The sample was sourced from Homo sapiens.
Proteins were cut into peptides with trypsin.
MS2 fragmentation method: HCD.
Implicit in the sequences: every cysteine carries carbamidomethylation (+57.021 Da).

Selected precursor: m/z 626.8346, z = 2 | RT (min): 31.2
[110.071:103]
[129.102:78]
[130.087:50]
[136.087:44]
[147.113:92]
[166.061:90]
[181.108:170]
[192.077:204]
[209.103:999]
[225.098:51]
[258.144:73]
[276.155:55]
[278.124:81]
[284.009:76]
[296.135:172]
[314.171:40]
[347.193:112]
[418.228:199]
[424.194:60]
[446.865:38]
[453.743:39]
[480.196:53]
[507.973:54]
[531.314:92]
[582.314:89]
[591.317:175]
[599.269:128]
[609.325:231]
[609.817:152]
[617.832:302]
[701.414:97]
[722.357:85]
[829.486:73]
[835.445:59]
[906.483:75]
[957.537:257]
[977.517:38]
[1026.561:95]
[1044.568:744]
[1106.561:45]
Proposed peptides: {"AHSGAQGLLAAQ(+0.98)K": "99%"}
Mods: deamidation on Q12; Formula: C53H89N17O18; Monoisotopic mass: 1251.6571 Da; Error: -2.0 ppm; Measured neutral mass: 1251.655 Da; Order not shown by the fragments: G4-A5, G7-L8
Peak assignments:
* 147.113 = y(1)
* 276.155 = y(2)
* 347.193 = y(3)
* 418.228 = y(4)
* 531.314 = y(5)
* 701.414 = y(7)
* 957.537 = y(10)
* 1044.568 = y(11)
* 591.317 = y(12)++
* 209.103 = b(2)
* 296.135 = b(3)
* 424.194 = b(5)
* 722.357 = b(8)
* 835.445 = b(9)
* 906.483 = b(10)
* 453.743 = b(10)++
* 977.517 = b(11)
* 1106.561 = b(12)
* 129.102 = y(1)-H2O
* 130.087 = y(1)-NH3
* 258.144 = y(2)-H2O
* 1026.561 = y(11)-H2O
* 582.314 = y(12)-H2O++
* 278.124 = b(3)-H2O
* 181.108 = a(2)
* 617.832 = prec-H2O++
* 225.098 = int(HS)
* 110.071 = immonium H